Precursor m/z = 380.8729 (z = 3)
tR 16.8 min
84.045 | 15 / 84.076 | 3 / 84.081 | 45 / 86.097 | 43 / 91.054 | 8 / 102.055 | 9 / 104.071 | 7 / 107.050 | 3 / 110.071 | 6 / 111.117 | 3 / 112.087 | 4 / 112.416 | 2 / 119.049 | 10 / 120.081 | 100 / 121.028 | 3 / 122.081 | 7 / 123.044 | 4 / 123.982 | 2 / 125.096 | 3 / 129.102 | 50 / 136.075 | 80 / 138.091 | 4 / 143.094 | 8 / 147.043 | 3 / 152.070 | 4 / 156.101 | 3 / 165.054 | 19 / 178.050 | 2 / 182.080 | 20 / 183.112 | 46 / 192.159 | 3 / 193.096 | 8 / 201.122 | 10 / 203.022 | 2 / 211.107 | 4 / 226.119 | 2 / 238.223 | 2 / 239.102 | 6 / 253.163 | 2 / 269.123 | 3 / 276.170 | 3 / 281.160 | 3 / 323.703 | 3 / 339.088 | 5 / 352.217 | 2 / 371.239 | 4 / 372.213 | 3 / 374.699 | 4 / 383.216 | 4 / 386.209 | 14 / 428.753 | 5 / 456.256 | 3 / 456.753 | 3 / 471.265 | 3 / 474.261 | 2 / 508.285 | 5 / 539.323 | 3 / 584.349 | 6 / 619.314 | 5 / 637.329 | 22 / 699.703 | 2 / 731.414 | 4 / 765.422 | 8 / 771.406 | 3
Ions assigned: imm. E-H2O 84.045 | imm. K-NH3 84.081 | imm. L/I 86.097 | a1 102.055 | imm. R-NH3 112.087 | imm. F 120.081 | imm. Y 136.075 | y1 182.080 | a2 201.122 | b2-H2O 211.107 | y2 239.102 | int. FK 276.170 | y6-NH3++ 374.699 | y6++ 383.216 | b6-H2O++ 386.209 | int. ERIG 456.256 | y7++ 456.753 | b8-H2O++ 471.265 | y4 508.285 | y5-H2O 619.314 | y5 637.329 | y6 765.422 | b6-H2O 771.406
Peptide call: EVFKERIGY, 99%
PTMs: none
Elemental formula: C53H81N13O15
Precursor mass error: -0.6 ppm
Matched intensity: 61%
Cleavages seen: 6 of 8
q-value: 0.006
Order not fixed by the main ion series: E1-V2, R6-I7

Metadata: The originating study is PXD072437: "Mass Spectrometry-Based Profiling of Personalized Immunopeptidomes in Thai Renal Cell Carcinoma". Organism: Homo sapiens. Immunopeptidomes of renal cell carcinoma tumours from 13 patients were profiled to find tumour-specific HLA class I ligands and neoantigens. Patient exome sequencing gave personalised protein databases. Peptides were identified by database search and de novo sequencing, and each tumour's peptides were fractionated and run as a fraction series. The sample: material: kidney tumour tissue; clinical group: renal cell carcinoma; extract: HLA class I immunopeptides (W6/32 immunoprecipitation); fraction: 1. The peptides went into the measurement without being digested by a protease. Instrument: Q Exactive HF.